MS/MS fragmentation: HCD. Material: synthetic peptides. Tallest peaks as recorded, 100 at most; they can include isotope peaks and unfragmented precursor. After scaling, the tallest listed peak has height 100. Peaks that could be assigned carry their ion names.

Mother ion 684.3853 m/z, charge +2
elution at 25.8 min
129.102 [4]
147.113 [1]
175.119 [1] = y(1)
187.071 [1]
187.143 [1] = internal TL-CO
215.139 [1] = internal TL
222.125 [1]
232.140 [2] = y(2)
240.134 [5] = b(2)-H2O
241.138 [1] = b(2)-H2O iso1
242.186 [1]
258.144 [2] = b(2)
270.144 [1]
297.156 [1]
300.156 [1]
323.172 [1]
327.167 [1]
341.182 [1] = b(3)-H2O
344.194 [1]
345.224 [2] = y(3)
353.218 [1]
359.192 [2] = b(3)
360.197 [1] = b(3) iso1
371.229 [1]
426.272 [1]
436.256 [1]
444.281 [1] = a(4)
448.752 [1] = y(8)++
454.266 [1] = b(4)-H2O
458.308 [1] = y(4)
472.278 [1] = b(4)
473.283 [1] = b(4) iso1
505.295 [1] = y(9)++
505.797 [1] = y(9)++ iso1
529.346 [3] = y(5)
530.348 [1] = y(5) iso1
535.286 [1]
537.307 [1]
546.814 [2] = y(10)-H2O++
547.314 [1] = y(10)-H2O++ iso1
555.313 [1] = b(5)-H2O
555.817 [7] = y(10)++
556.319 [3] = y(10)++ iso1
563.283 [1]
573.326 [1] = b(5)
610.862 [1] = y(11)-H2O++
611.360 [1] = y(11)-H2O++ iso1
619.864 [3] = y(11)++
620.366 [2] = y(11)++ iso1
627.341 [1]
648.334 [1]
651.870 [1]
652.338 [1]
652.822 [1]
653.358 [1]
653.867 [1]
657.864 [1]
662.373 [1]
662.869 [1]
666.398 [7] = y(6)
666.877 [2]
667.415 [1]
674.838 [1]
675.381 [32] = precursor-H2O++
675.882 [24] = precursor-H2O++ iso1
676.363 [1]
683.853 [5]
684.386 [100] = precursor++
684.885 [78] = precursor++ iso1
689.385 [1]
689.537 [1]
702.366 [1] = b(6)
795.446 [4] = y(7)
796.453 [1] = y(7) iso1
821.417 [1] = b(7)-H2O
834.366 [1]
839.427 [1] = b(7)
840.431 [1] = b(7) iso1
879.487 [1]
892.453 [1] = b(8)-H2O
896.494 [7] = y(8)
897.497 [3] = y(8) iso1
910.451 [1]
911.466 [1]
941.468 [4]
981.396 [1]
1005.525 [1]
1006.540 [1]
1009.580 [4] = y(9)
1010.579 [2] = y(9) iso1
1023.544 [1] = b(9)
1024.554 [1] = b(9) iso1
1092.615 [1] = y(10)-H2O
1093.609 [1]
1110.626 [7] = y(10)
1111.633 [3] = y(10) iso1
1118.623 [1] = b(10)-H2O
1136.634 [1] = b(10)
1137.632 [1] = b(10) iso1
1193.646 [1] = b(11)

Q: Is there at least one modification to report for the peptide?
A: No, nothing to report.

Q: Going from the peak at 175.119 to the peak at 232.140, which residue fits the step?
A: gap=57.021; residue=glycine (G); residue mass=57.021

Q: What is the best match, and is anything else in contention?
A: EKTLTEHALLGR (confidence 99%)

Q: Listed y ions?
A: y1, y2, y3, y4, y5, y6, y7, y8, y9, y10 and y11.